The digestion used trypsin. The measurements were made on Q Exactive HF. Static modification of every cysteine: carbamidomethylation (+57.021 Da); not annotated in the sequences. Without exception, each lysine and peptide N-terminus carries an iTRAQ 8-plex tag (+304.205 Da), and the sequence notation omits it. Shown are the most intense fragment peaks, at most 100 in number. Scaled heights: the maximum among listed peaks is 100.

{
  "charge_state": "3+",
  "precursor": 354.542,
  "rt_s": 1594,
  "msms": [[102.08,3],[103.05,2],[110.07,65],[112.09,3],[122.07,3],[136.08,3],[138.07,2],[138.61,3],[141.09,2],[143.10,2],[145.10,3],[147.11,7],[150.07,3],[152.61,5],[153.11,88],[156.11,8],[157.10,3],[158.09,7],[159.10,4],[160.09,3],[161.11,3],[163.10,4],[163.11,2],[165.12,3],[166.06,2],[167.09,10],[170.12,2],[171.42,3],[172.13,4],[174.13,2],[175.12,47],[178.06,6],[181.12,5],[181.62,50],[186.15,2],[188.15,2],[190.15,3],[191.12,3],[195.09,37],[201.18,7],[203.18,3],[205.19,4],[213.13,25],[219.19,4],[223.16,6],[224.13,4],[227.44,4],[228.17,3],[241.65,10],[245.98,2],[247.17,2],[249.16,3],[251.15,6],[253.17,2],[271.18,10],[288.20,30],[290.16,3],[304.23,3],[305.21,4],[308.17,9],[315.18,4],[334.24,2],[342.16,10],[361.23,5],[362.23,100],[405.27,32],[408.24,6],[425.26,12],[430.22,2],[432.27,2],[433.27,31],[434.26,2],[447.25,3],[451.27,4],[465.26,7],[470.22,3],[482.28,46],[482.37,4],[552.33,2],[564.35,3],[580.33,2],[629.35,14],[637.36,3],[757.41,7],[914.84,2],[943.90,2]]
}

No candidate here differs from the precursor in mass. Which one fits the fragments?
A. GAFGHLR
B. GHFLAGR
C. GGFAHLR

Option A. Looking at matched b and y ions, we get 12 for A, 2 for B and 6 for C.

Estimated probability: 0.99
Marked peaks: 110.07 immonium H, 112.09 immonium R-NH3, 158.09 y1-NH3, 167.09 int. GH-CO, 175.12 y1, 195.09 int. GH, 213.13 y3 2+, 223.16 int. HL-CO, 241.65 y4 2+, 251.15 int. HL, 271.18 y2-NH3, 288.20 y2, 308.17 int. GHL, 315.18 y5 2+, 334.24 a1, 342.16 int. FGH, 362.23 b1, 405.27 a2, 408.24 y3-NH3, 425.26 y3, 433.27 b2, 465.26 y4-NH3, 482.28 y4, 552.33 a3, 580.33 b3, 629.35 y5, 637.36 b4